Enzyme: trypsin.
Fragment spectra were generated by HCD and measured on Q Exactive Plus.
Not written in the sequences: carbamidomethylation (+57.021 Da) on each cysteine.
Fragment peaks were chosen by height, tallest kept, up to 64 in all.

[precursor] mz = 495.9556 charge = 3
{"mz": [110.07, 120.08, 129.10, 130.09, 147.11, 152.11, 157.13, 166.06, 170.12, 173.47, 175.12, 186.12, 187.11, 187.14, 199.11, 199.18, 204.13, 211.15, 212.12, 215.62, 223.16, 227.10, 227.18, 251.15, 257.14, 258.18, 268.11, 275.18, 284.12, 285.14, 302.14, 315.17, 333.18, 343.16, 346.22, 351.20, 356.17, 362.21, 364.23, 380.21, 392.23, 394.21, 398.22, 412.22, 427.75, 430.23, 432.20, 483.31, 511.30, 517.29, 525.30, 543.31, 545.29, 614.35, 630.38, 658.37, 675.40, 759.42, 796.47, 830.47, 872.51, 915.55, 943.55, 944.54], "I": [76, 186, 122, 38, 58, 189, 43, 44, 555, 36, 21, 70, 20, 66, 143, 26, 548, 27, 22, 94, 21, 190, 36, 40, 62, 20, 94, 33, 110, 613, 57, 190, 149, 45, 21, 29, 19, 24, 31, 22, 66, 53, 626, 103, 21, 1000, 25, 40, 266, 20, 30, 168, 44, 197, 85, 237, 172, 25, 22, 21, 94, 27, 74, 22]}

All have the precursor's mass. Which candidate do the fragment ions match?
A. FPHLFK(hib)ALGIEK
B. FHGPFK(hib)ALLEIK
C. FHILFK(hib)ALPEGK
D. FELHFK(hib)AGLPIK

Candidate C, FHILFK(hib)ALPEGK.

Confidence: probable
Peak annotations: 110.07 (immonium H), 120.08 (immonium F), 129.10 (y1-H2O), 130.09 (y1-NH3), 147.11 (y1), 186.12 (y2-H2O), 187.11 (y2-NH3), 199.11 (internal PE-CO), 199.18 (internal IL-CO), 204.13 (y2), 211.15 (internal LP), 215.62 (y4^2+), 223.16 (internal HI-CO), 227.10 (internal PE), 227.18 (internal IL), 251.15 (internal HI), 257.14 (a2), 284.12 (internal PEG), 285.14 (b2), 315.17 (y3-H2O), 333.18 (y3), 362.21 (internal FK(hib)), 364.23 (internal HIL), 380.21 (b3-H2O), 398.22 (b3), 412.22 (y4-H2O), 427.75 (b6-H2O^2+), 430.23 (y4), 483.31 (a4), 511.30 (b4), 525.30 (y5-H2O), 543.31 (y5), 614.35 (y6), 630.38 (a5), 658.37 (b5), 872.51 (b6), 915.55 (a7), 943.55 (b7)